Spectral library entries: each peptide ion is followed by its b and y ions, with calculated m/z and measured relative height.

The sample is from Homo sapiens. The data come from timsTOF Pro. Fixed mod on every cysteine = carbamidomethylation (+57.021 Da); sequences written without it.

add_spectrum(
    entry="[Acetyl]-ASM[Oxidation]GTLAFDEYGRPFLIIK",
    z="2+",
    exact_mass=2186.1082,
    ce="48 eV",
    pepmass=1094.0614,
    productMz=[260.197, 348.122, 405.144, 486.365, 506.192, 619.276, 633.433, 690.313, 730.486, 943.609, 1235.715, 1350.742, 1497.810],
    RelativeIntensity=[100, 42, 76, 96, 90, 86, 14, 44, 28, 29, 29, 14, 71],
    annotation=["y2", "b3", "b4", "y4", "b5", "b6", "y5", "b7", "y6", "y8", "y10", "y11", "y12"]
)

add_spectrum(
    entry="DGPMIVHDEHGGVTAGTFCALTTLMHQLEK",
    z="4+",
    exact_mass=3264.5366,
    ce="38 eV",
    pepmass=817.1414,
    productMz=[270.108, 276.155, 389.239, 401.149, 500.268, 514.233, 517.298, 550.792, 566.248, 594.759, 613.301, 623.269, 642.853, 654.357, 672.804, 722.868, 723.328, 750.360, 758.846, 785.397, 787.357, 796.402, 837.881, 846.926, 865.387, 875.437, 898.482, 911.415, 961.479, 991.430, 994.430, 999.529, 1011.013, 1026.949, 1039.524, 1068.035, 1083.491, 1100.577, 1131.489, 1134.015, 1136.564, 1213.661, 1258.599, 1284.698, 1444.729, 1573.706, 1692.845],
    RelativeIntensity=[91, 70, 45, 85, 52, 26, 21, 71, 36, 37, 42, 50, 20, 100, 51, 40, 84, 31, 68, 61, 54, 9, 38, 26, 17, 38, 44, 38, 77, 62, 32, 36, 38, 56, 39, 50, 19, 40, 18, 38, 41, 9, 21, 9, 9, 20, 49],
    annotation=["b3", "y2", "y3", "b4", "y8 2+", "b5", "y4", "y9 2+", "b10 2+", "b11 2+", "b6", "b12 2+", "y11 2+", "y5", "b13 2+", "y12 2+", "b14 2+", "b7", "b15 2+", "y6", "b16 2+", "y13 2+", "b17 2+", "y14 2+", "b8", "y15 2+", "y7", "b18 2+", "y17 2+", "b19 2+", "b9", "y8", "y18 2+", "b20 2+", "y19 2+", "y20 2+", "b21 2+", "y9", "b10", "b22 2+", "y21 2+", "y10", "y23 2+", "y11", "y12", "b16", "y14"]
)

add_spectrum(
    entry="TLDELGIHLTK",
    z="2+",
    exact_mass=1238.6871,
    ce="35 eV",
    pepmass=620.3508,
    productMz=[248.160, 330.166, 361.245, 459.209, 498.303, 572.293, 611.388, 629.314, 668.409, 742.398, 781.493, 879.457, 910.536, 992.541, 1025.563],
    RelativeIntensity=[7, 28, 22, 46, 53, 18, 14, 21, 100, 20, 51, 18, 15, 5, 51],
    annotation=["y2", "b3", "y3", "b4", "y4", "b5", "y5", "b6", "y6", "b7", "y7", "b8", "y8", "b9", "y9"]
)

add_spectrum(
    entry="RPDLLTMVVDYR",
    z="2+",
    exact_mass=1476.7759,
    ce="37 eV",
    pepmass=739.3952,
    productMz=[254.161, 338.182, 369.188, 453.209, 482.272, 552.278, 595.356, 696.404, 782.387, 827.444, 883.434, 926.513, 996.518, 1025.581, 1109.602, 1140.608, 1224.629],
    RelativeIntensity=[17, 100, 19, 33, 18, 4, 5, 19, 5, 14, 17, 15, 11, 10, 16, 21, 5],
    annotation=["b2", "y2", "b3", "y3", "b4", "y4", "b5", "b6", "y6", "b7", "y7", "b8", "y8", "b9", "y9", "b10", "y10"]
)

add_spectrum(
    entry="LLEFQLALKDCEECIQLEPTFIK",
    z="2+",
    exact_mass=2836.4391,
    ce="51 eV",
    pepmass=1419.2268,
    productMz=[407.265, 605.366, 734.408, 744.429, 928.550, 975.551, 1171.672],
    RelativeIntensity=[87, 20, 70, 18, 20, 100, 17],
    annotation=["y3", "y5", "y6", "b6", "b8", "y8", "b10"]
)

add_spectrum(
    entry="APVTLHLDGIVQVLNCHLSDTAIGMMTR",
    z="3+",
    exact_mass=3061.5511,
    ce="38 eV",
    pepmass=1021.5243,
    productMz=[407.207, 482.297, 538.248, 595.269, 619.356, 672.388, 732.440, 785.951, 860.402, 880.438, 934.496, 991.038, 995.465, 1023.500, 1034.554, 1082.497, 1108.553, 1116.641, 1166.066, 1222.608, 1398.204, 1444.727],
    RelativeIntensity=[33, 30, 65, 61, 59, 90, 64, 17, 71, 58, 43, 61, 72, 100, 81, 36, 67, 17, 68, 36, 61, 14],
    annotation=["y3", "b5", "y4", "y5", "b6", "b13 2+", "b7", "b15 2+", "y15 2+", "y8", "b17 2+", "b18 2+", "y9", "y18 2+", "b19 2+", "y10", "y20 2+", "b11", "y21 2+", "y22 2+", "y25 2+", "b27 2+"]
)

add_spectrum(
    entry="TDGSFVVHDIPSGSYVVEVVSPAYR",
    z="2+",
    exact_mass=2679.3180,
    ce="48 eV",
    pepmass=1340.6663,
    productMz=[506.272, 593.304, 692.373, 706.341, 791.441, 843.400],
    RelativeIntensity=[63, 86, 29, 100, 47, 27],
    annotation=["y4", "y5", "y6", "b7", "y7", "b8"]
)

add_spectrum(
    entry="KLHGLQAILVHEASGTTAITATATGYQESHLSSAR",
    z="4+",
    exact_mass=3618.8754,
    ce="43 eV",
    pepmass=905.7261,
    productMz=[420.220, 487.811, 533.304, 589.283, 605.875, 668.318, 670.363, 670.396, 677.409, 705.914, 748.446, 757.395, 828.465, 896.945, 914.507, 971.049, 974.615, 982.987, 1014.496, 1021.573, 1177.560, 1205.578, 1335.629],
    RelativeIntensity=[85, 65, 74, 39, 39, 97, 44, 73, 34, 45, 79, 52, 16, 45, 100, 77, 42, 44, 16, 44, 82, 73, 76],
    annotation=["y4", "b9 2+", "y5", "y10 2+", "b11 2+", "y12 2+", "y6", "b12 2+", "b6", "b13 2+", "b7", "y7", "b16 2+", "y17 2+", "b18 2+", "b19 2+", "b9", "y19 2+", "y9", "b20 2+", "y10", "y24 2+", "y12"]
)